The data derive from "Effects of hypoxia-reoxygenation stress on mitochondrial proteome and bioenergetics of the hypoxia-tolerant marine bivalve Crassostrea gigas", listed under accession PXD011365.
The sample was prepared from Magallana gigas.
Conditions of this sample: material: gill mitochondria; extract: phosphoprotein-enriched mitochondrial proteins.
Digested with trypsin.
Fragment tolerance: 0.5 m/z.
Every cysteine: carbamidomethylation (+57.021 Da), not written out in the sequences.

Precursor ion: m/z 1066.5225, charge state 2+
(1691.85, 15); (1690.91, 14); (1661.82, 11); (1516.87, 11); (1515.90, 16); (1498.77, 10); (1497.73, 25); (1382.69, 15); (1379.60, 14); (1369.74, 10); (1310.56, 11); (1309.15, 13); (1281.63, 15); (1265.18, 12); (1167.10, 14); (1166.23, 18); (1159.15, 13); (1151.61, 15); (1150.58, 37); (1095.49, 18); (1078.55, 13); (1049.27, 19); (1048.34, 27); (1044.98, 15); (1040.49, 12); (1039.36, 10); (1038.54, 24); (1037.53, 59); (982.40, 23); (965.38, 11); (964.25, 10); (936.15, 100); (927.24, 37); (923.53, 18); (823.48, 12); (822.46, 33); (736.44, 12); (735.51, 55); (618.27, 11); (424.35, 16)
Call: FNPLYDTMINTSPTIYNK, 99%
Molecular formula: C97H146N22O30S
Calculated monoisotopic mass: 2131.0296 Da
Share of listed intensity explained: 74%
Bond coverage: 10 of 17
Neutral mass: 2131.030 Da
What each peak is:
424.35,y3
735.51,y6
822.46,y7
923.53,y8
1037.53,y9
1150.58,y10
1281.63,y11
1382.69,y12
1497.73,y13
936.15,y16^2+
982.40,b8
1095.49,b9
1310.56,b11
927.24,y16-H2O^2+
618.27,b5-NH3
965.38,b8-NH3
1078.55,b9-NH3
1379.60,b12-H2O
1690.91,b15-H2O
736.44,y6 M+1
823.48,y7 M+1
1038.54,y9 M+1
1151.61,y10 M+1
1498.77,y13 M+1
1691.85,b15-H2O M+1